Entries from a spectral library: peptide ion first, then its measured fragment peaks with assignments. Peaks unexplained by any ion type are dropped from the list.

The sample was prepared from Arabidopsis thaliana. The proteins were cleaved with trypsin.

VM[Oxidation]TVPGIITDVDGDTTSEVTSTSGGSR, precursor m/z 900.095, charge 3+
[155.081, 5] internal-PG / [175.119, 6] y1 / [217.082, 7] internal-TD / [247.111, 26] b2 / [268.165, 11] internal-PGI /
[319.170, 5] y3 / [330.144, 30] b3-H2O / [348.158, 34] b3 / [376.193, 18] y4 / [381.249, 6] internal-PGII /
[419.231, 13] a4 / [429.217, 45] b4-H2O / [431.173, 4] internal-TDVD / [447.226, 36] b4 / [463.225, 24] y5 /
[564.274, 20] y6 / [597.322, 22] internal-PGIITD / [651.305, 49] y7 / [696.379, 17] b7-H2O / [714.382, 29] b7 /
[734.337, 3] y8-H2O / [752.351, 100] y8 / [809.462, 8] b8-H2O / [827.471, 10] b8 / [851.419, 57] y9 /
[980.462, 33] y10 / [1043.544, 5] b10 / [1067.493, 68] y11 / [1117.520, 19] y23-H2O++ / [1126.523, 27] y23++ /
[1142.607, 3] b11 / [1168.542, 43] y12 / [1269.586, 22] y13 / [1441.638, 25] y15 / [1538.661, 10] y16-H2O /
[1556.665, 43] y16 / [1655.719, 8] y17 / [1871.817, 11] y19
Confidence in the match: 0.99

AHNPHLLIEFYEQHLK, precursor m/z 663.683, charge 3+
[209.103, 39] b2 / [279.131, 36] b5++ / [335.674, 72] b6++ / [392.215, 100] b7++ / [397.255, 21] y3 /
[557.260, 28] b5 / [670.352, 26] b6 / [783.420, 25] b7 / [817.432, 26] y6 / [964.476, 27] y7 /
[1093.528, 32] y8
Confidence in the match: 0.99

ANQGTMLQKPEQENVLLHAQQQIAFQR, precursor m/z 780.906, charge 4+
[169.061, 5] b2-NH3 / [175.119, 3] y1 / [186.088, 11] b2 / [242.150, 4] internal-LQ / [297.120, 4] b3-NH3 /
[314.147, 5] b3 / [354.142, 3] b4-NH3 / [450.248, 4] y3 / [455.192, 5] b5-NH3 / [521.284, 10] y4 /
[613.822, 17] y10++ / [634.366, 5] y5 / [670.362, 6] y11++ / [726.908, 8] y12++ / [759.740, 23] y19+++ /
[762.420, 4] y6 / [802.431, 8] y20+++ / [833.461, 9] y14++ / [840.122, 27] y21+++ / [883.800, 32] y22+++ /
[890.478, 8] y7 / [897.981, 9] y15++ / [917.486, 21] y23+++ / [936.490, 78] y24+++ / [953.496, 6] y16-NH3++ /
[962.011, 6] y16++ / [979.173, 21] y25+++ / [1018.538, 14] y8 / [1026.536, 4] y17++ / [1066.547, 9] y18-NH3++ /
[1075.059, 100] y18++ / [1089.578, 23] y9 / [1139.106, 18] y19++ / [1226.636, 19] y10 / [1339.723, 9] y11 /
[1452.803, 5] y12
Confidence in the match: 0.99